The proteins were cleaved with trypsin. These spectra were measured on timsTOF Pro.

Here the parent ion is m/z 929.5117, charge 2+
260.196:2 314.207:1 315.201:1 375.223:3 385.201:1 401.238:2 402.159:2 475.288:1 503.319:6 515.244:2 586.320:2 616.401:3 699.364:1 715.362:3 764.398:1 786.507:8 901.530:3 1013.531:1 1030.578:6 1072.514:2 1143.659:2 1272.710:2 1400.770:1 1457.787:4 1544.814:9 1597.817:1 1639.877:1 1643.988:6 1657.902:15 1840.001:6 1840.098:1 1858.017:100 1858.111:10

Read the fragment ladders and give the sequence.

Given a precursor m/z of 929.5117 and a charge of 2+, the neutral mass equals 1857.009 Da.

Start at 19.018 (water plus a proton) and follow the y series from the C-terminus:
y2 260.196: +241.178 = a gap consistent with K + L/I
y3 375.223: +115.027 = D
y4 503.319: +128.096 = K
y5 616.401: +113.082 = L/I
y7 786.507: +170.106 = a gap consistent with A + V, or G + L/I
y8 901.530: +115.023 = D
y9 1030.578: +129.048 = E
y10 1143.659: +113.081 = L/I
y11 1272.710: +129.051 = E
y12 1400.770: +128.060 = Q
y13 1457.787: +57.017 = G
y14 1544.814: +87.027 = S
y15 1657.902: +113.088 = L/I
Last y ion to MH+: 200.11 = a gap consistent with L/I + S, or T + V

b series, N-terminal residue first, counted from a proton (1.007):
b ion 314.207: +313.200 = a stretch that the mass alone does not identify
b ion 401.238: +87.031 = S
b ion 586.320: +185.082 = a gap consistent with A + N, or G + Q
b ion 715.362: +129.042 = E
b ion 1072.514: +357.152 = a stretch that the mass alone does not identify

What the steps support is <gap 200.11>LSGQELED<gap 170.106>LKD<gap 241.178>; they leave the rest open. L stands for leucine or isoleucine, which have the same mass.

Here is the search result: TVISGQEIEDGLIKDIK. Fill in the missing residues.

- TV: calculated 200.116, observed 200.11
- GL: calculated 170.106, observed 170.106
- IK: calculated 241.179, observed 241.178
The peptide's calculated mass is 1857.010 Da.

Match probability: 0.99
Annotation: 260.196 = y2, 314.207 = b3, 375.223 = y3, 401.238 = b4, 402.159 = internal SGQE, 503.319 = y4, 586.320 = b6, 616.401 = y5, 715.362 = b7, 764.398 = y14-NH3 2+, 786.507 = y7, 901.530 = y8, 1030.578 = y9, 1072.514 = b10, 1143.659 = y10, 1272.710 = y11, 1400.770 = y12, 1457.787 = y13, 1544.814 = y14, 1639.877 = y15-H2O, 1657.902 = y15, 1858.017 = prec